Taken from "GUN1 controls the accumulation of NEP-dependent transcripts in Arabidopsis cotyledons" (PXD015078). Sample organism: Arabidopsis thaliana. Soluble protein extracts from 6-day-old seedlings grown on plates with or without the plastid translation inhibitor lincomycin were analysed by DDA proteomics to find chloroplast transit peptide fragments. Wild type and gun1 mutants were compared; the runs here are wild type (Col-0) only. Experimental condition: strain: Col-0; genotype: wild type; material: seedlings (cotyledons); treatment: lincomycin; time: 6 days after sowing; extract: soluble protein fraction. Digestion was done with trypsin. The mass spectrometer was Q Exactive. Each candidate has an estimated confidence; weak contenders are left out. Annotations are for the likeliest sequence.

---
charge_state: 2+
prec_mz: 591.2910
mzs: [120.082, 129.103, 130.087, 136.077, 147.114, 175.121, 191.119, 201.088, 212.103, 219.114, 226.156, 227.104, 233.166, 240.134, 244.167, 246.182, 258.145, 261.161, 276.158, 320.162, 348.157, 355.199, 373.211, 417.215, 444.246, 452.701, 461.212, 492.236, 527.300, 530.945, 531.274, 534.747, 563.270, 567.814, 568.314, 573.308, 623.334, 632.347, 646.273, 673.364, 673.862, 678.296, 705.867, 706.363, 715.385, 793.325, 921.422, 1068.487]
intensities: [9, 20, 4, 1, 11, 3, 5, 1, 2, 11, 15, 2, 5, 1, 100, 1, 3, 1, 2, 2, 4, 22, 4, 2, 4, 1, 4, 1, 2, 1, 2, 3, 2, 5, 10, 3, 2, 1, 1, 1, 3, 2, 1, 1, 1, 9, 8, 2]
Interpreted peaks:
147.114,y1
276.158,y2
492.236,y4
563.270,y5
678.296,y6
793.325,y7
921.422,y8
461.212,y8(2+)
1068.487,y9
534.747,y9(2+)
261.161,b2
129.103,y1-18
130.087,y1-17
258.145,y2-18
452.701,y8-17(2+)
233.166,a2
120.082,imm(F)
Sequence: IFKDDASEEK 0.99
Error: +5.3 ppm; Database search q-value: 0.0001; Order not fixed by the main ion series: S7-E8